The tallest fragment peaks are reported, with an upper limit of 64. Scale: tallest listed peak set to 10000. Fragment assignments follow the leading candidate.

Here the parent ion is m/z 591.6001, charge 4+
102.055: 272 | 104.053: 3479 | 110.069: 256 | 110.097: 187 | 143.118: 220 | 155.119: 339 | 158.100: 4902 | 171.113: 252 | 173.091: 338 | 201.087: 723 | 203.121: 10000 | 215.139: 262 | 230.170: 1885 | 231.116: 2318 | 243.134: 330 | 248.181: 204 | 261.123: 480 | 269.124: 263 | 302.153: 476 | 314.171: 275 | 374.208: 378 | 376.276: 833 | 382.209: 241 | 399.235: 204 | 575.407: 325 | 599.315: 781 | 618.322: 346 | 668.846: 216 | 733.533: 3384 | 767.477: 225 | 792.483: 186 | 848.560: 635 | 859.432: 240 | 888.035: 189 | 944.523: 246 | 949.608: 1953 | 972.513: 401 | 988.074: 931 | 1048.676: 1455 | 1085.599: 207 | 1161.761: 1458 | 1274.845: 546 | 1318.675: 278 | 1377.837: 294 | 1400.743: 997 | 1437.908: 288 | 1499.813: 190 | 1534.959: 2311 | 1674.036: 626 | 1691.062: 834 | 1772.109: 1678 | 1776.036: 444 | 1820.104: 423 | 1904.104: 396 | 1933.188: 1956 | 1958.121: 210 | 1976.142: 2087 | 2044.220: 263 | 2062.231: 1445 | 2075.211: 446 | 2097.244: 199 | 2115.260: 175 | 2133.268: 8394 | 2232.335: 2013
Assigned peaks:
102.055  imm. E
104.053  imm. M
143.118  internal VA-CO
171.113  internal VA
173.091  internal AE-CO
201.087  internal AE
203.121  a2
215.139  internal EL-CO
230.170  tag ion
231.116  b2
243.134  internal EL
261.123  internal PY
302.153  b3
314.171  internal AEL
374.208  internal PYI
376.276  y1
399.235  internal LER
733.533  y2
848.560  y3
949.608  y4
1048.676  y5
1161.761  y6
1274.845  y7
1437.908  y8
1534.959  y9
1674.036  y10-NH3
1691.062  y10
1820.104  y11
1933.188  y12
2044.220  y13-H2O
2062.231  y13
2115.260  y14-H2O
2133.268  y14
2232.335  y15
Likeliest peptide: MVAELERPYILVTDK(+229.16)K(+229.16)
Est. probability: 0.99
Alternative assignments: none
Monoisotopic mass: 2362.3700 Da
Precursor mass error: +0.6 ppm
Cleavages seen: 15 of 15
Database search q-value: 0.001
Observed mass: 2362.371 Da

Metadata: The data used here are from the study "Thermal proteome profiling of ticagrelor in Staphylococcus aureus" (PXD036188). The sample was prepared from Staphylococcus aureus. Recorded for this sample: tmt mix: ticagrelor doses and temperatures (2D thermal proteome profiling). The proteins underwent trypsin digestion. Analysis was carried out on Q Exactive.